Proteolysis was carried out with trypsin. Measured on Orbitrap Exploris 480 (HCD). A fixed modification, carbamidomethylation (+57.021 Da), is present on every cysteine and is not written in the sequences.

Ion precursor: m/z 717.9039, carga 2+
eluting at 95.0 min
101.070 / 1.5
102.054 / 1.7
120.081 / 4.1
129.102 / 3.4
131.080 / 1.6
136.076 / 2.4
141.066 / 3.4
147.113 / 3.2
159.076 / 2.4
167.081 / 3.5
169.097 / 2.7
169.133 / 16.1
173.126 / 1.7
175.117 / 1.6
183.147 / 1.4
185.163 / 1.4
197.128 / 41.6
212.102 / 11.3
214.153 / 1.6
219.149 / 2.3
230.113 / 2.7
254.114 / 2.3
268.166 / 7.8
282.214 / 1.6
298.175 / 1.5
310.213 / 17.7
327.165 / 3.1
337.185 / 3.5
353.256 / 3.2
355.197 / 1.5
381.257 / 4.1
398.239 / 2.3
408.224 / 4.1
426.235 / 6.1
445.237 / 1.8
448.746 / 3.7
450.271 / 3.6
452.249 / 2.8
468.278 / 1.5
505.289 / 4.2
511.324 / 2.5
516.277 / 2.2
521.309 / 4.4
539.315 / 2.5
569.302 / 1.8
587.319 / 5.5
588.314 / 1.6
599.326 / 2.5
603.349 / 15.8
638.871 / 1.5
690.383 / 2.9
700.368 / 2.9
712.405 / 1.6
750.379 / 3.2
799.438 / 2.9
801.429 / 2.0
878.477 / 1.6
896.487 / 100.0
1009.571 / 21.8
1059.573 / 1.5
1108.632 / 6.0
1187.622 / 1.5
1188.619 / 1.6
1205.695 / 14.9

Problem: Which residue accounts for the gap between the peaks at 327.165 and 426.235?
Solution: Observed 99.070, residue mass 99.068, matched to valine (V).

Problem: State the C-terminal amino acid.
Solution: Lysine, K.

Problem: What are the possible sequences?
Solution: ASAPVIPSLFAAYK
Estimated confidence: confident, 99%

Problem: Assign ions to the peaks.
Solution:
  896.487 y_8+
  197.128 internal PV
  1009.571 y_9+
  310.213 internal PVI
  169.133 internal PV-CO
  603.349 y_11++
  1205.695 y_11+
  212.102 b_3-H2O+
  268.166 internal APV
  426.235 b_5+
  1108.632 y_10+
  587.319 internal PSLFAA
  521.309 b_6-H2O+
  505.289 y_9++
  120.081 imm(F)
  408.224 b_5-H2O+
  448.746 y_8++
  129.102 y_1-H2O+
  141.066 b_2-H2O+
  147.113 y_1+
  327.165 b_4+
  799.438 y_7+
  452.249 y_4+
  169.097 internal AP
  230.113 b_3+
  511.324 a_6+
  539.315 b_6+
  599.326 y_5+
  136.076 imm(Y)
  159.076 b_2+
  398.239 a_5+
  516.277 internal PSLFA
  131.080 a_2+
  712.405 y_6+
  878.477 y_8-H2O+
  298.175 internal IPS
  638.871 y_12++
  355.197 internal SAPV

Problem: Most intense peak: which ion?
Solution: m/z 896.487 corresponds to y_8+, i.e. the last 8 residues (PSLFAAYK), charge 1+.

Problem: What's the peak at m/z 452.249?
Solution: m/z 452.249 = y_4+; the last 4 residues (AAYK), charge 1+.

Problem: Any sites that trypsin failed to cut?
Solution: No site was missed.

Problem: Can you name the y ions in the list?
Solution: y1, y4, y5, y6, y7, y8, y9, y10, y11 and y12.